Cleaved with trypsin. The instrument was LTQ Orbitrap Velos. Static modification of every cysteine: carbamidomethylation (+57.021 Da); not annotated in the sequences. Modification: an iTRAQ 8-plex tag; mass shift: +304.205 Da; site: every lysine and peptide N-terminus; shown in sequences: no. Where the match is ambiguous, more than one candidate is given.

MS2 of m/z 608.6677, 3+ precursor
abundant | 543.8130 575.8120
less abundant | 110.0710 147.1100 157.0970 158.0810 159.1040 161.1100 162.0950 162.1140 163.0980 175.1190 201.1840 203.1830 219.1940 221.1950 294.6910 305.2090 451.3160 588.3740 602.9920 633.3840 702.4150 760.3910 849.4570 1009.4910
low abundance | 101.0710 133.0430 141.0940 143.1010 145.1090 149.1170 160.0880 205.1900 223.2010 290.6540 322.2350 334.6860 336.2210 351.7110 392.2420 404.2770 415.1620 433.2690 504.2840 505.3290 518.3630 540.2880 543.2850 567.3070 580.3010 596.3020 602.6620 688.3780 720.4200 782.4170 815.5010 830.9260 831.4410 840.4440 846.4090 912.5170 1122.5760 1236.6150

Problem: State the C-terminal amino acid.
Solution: Lysine (K).

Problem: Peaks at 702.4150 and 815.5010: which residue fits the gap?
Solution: The gap is 113.0860, which matches leucine or isoleucine (L/I), residue mass 113.0841.

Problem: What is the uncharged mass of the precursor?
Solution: Neutral mass = 3 × (m/z − 1.00728) = 1822.981 Da.

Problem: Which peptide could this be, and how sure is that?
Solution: SLQSECLNHK - almost certain

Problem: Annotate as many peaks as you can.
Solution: immonium Q 101.0710, immonium H 110.0710, immonium C(cam) 133.0430, y2^2 294.6910, whole tag 305.2090, y3^2 351.7110, b1 392.2420, y1 451.3160, b2 505.3290, y2 588.3740, y7^2 596.3020, parent-H2O^3 602.6620, parent-NH3^3 602.9920, b3 633.3840, y3 702.4150, b4 720.4200, y4 815.5010, b5-H2O 831.4410, b5 849.4570, b6 1009.4910, b7 1122.5760, b8 1236.6150

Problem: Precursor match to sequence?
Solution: The m/z calculates to 608.6680, so the error is -0.4 ppm.